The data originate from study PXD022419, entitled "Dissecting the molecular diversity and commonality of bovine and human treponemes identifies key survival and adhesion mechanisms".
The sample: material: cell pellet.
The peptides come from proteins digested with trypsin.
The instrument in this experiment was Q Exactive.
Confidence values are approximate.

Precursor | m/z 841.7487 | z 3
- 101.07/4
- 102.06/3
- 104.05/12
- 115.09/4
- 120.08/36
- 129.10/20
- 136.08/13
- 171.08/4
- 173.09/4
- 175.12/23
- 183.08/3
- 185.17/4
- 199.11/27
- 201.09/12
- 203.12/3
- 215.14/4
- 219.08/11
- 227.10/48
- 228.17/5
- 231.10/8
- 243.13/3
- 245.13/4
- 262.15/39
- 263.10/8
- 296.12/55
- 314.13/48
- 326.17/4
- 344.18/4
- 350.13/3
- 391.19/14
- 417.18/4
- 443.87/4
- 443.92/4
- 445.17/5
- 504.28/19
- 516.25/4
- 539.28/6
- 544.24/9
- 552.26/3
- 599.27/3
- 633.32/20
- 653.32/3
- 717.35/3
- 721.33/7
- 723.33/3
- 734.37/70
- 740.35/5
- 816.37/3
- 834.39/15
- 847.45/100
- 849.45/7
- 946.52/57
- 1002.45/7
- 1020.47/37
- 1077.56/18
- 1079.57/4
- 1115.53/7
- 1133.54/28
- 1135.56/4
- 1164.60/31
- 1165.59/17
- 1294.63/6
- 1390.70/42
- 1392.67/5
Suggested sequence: EAVKENSFDLPESMVLTELESR (99%)
Modified residues: none
Error: +1.3 ppm
Matched intensity: 85%
Order not fixed by the main ion series: E1-A2, V3-D9, P11-E12
Annotation: a1 102.06 | imm(M) 104.05 | imm(F) 120.08 | a2 173.09 | y1 175.12 | b2-H2O 183.08 | PE-CO internal 199.11 | b2 201.09 | LT internal 215.14 | SM internal 219.08 | PE internal 227.10 | VK internal 228.17 | TE internal 231.10 | EL internal 243.13 | y2-NH3 245.13 | y2 262.15 | FD internal 263.10 | PES-H2O internal 296.12 | PES internal 314.13 | DLP internal 326.17 | LTE internal 344.18 | SFD internal 350.13 | y3 391.19 | PESM internal 445.17 | y4 504.28 | y9^2 539.28 | PESMV internal 544.24 | y5 633.32 | b6-H2O 653.32 | y6-NH3 717.35 | y6 734.37 | y7 847.45 | y8 946.52 | b9-H2O 1002.45 | b9 1020.47 | y9 1077.56 | b10-H2O 1115.53 | b10 1133.54 | y10 1164.60 | y12 1390.70